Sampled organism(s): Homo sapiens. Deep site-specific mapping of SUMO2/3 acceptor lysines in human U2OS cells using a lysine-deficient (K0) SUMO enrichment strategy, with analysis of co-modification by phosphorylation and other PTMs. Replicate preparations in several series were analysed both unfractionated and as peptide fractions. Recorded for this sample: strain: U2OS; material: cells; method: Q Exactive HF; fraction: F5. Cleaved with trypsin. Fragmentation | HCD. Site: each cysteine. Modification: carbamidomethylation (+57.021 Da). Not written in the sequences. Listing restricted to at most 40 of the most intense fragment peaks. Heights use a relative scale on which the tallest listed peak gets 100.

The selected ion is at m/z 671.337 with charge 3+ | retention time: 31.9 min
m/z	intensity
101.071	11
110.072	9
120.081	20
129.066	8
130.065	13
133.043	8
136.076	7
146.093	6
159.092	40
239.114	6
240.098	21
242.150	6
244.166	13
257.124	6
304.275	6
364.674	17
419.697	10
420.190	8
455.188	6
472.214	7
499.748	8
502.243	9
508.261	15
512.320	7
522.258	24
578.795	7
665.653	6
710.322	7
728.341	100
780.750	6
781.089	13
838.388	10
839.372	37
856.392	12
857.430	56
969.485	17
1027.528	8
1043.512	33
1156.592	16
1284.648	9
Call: LRELCGQWLQPEMHSK 90%
Mods: only the fixed ones; Molecular formula: C87H138N26O25S2; Explained intensity: 73%; Order not fixed by the main ion series: L1-L4, C5-Q7, P11-E12, M13-K16
Assigned peaks: 502.24 (y4), 728.34 (y6), 364.67 (y6(2+)), 856.39 (y7), 969.49 (y8), 512.32 (b4), 857.43 (b7), 1043.51 (b8), 522.26 (b8(2+)), 1156.59 (b9), 578.80 (b9(2+)), 1284.65 (b10), 710.32 (y6-H2O), 838.39 (y7-H2O), 839.37 (y7-NH3), 419.70 (y7-H2O(2+)), 420.19 (y7-NH3(2+)), 665.65 (parent-NH3(3+)), 242.15 (int(LQ)), 101.07 (imm Q), 110.07 (imm H), 133.04 (imm C(cam)), 159.09 (imm W)